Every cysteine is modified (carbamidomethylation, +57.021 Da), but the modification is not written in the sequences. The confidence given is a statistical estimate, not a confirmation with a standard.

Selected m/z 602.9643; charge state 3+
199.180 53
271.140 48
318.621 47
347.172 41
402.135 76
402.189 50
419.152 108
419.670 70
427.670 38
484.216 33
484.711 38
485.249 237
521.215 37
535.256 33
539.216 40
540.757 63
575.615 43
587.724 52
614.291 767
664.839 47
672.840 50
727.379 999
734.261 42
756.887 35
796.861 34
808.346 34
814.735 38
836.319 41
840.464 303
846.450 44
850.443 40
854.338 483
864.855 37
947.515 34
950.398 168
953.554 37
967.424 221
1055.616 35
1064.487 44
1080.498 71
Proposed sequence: SAHDQNSNLLIEYFR
Match confidence: high
Explained intensity: 78%; Backbone bonds with an ion: 6 of 14; Protein match: Protein-glutamine gamma-glutamyltransferase 2 (TGM2, P21980)
Interpreted peaks: 318.621 = b6-NH3++; 419.152 = b8-NH3++; 427.670 = b8++; 484.216 = b9++; 485.249 = y3+; 521.215 = b5-H2O+; 539.216 = b5+; 540.757 = b10++; 614.291 = y4+; 727.379 = y5+; 836.319 = b8-H2O+; 840.464 = y6+; 854.338 = b8+; 950.398 = b9-NH3+; 953.554 = y7+; 967.424 = b9+; 1080.498 = b10+

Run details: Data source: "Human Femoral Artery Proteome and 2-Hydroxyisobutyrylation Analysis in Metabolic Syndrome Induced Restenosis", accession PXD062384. The biological material was derived from Homo sapiens. Protein cleavage by trypsin. Analysis was carried out on timsTOF Pro. Processing: isotope clusters collapsed and converted to charge 1; other peaks left as measured.